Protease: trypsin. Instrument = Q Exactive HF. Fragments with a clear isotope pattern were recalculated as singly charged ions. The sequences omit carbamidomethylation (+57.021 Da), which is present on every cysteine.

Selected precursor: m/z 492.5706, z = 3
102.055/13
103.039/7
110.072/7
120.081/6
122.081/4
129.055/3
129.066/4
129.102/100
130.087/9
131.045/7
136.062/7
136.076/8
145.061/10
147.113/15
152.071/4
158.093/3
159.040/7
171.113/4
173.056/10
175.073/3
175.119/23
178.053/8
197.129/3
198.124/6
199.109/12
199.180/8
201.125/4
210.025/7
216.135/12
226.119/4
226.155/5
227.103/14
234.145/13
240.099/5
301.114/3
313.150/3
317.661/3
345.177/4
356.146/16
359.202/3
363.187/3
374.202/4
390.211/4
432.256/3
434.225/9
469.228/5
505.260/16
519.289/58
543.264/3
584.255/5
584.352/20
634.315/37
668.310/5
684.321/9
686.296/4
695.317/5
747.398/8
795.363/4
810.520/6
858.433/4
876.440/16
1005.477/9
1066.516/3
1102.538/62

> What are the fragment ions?
y1 at 175.12 | y3 at 432.26 | y4 at 519.29 | y5 at 634.32 | y5^2 at 317.66 | y6 at 747.40 | y6^2 at 374.20 | y7 at 876.44 | y8 at 1005.48 | y9 at 1102.54 | b1 at 159.04 | y1-NH3 at 158.09 | y7-H2O at 858.43 | y9-NH3^2 at 543.26 | b6-H2O^2 at 356.15 | a1 at 131.05 | internal SKE at 345.18 | internal PEEL at 469.23 | internal PEELD at 584.26 | imm. E at 102.06

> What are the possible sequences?
  (carb)-DSKPEELDSKER 85%

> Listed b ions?
b1.